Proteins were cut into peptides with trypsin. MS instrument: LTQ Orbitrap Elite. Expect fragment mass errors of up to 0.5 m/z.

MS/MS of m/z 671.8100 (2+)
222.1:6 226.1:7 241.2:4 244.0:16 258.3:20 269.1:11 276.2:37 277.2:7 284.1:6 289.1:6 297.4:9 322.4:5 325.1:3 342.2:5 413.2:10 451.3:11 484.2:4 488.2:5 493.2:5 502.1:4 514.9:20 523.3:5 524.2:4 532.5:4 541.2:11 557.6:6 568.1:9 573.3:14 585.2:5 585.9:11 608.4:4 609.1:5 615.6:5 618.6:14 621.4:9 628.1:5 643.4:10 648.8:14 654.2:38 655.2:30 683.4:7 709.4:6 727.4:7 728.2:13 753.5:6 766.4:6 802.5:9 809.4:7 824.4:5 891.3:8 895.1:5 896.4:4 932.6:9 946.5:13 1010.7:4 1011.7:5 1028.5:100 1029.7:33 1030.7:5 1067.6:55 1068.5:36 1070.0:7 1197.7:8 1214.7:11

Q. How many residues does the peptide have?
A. It contains 13 residues.

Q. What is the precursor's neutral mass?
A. The neutral mass is 1341.605 Da, from (m/z − 1.00728) × 2.

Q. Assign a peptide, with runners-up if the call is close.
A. GDAAPEGEKPDEK
Reliability: near certain, 99%

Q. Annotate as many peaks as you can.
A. 226.1 b3-18; 244.0 b3; 276.2 y2; 488.2 y4; 514.9 y9^2+; 523.3 b6-18; 541.2 b6; 585.9 y11^2+; 643.4 y12^2+; 709.4 b8-18; 802.5 y7; 1028.5 y9; 1029.7 y9 iso1; 1067.6 b11; 1068.5 b11 iso1

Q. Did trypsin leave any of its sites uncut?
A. Zero.

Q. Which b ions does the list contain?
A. b3, b6 and b11.

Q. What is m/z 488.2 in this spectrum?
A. The m/z 488.2 peak is y4, meaning the last 4 residues (PDEK), charge 1+.

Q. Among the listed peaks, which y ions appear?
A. y2, y4, y7, y9, y11 and y12.